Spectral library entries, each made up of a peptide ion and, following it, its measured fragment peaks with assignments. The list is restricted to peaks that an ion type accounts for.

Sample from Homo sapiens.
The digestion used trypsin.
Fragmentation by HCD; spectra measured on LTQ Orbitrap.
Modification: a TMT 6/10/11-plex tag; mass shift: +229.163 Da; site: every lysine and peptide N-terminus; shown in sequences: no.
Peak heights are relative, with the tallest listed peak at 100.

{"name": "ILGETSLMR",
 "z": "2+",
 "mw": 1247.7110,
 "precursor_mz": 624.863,
 "peak_mz": [112.0869, 158.0926, 175.1190, 230.1704, 289.1331, 315.2596, 343.2545, 456.3389, 513.3600, 607.3243, 614.4090, 642.4023, 743.4498, 793.3874, 812.4724, 830.4819, 906.4705],
 "RelativeIntensity": [9, 15, 63, 100, 14, 27, 32, 11, 8, 12, 5, 17, 14, 13, 12, 24, 22],
 "label": ["immonium R-NH3", "y1-NH3", "y1", "intact tag", "y2-NH3", "a1", "b1", "b2", "b3", "y5", "a4", "b4", "b5", "y7", "b6-H2O", "b6", "y8"]}
Conf.: 99%